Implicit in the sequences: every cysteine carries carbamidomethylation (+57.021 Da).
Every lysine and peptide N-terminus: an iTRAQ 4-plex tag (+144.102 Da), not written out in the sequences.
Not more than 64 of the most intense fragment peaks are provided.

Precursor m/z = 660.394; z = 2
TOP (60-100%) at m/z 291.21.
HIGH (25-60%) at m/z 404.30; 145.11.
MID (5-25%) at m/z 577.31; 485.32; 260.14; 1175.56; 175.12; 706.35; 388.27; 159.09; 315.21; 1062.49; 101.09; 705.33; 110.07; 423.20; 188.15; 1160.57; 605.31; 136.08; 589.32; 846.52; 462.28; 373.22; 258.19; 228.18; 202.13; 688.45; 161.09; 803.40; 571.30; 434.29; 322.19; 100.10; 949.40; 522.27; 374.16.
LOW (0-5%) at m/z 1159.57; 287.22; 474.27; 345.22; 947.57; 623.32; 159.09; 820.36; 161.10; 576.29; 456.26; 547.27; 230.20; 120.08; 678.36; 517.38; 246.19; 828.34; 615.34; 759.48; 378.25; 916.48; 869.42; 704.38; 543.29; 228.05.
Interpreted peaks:
145.11: cleaved tag
260.14: b1
291.21: y1
345.22: a2
373.22: b2
404.30: y2
456.26: b3-H2O
474.27: b3
517.38: y3
543.29: b4-H2O
688.45: y5
759.48: y6
803.40: b7
846.52: y7
916.48: b8
947.57: y8
Hits:
  DLTSAGNLLK (99%)
Modifications: only the fixed ones | Organism: Mus musculus | Measured neutral mass: 1318.773 Da | Order taken from the database: G6-N7

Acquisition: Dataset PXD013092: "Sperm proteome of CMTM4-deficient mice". Species sampled: Mus musculus. The sample: material: sperm; itraq mix: Cmtm4 knockout and wild type. Digestion protease: trypsin. The spectra were recorded on Q Exactive.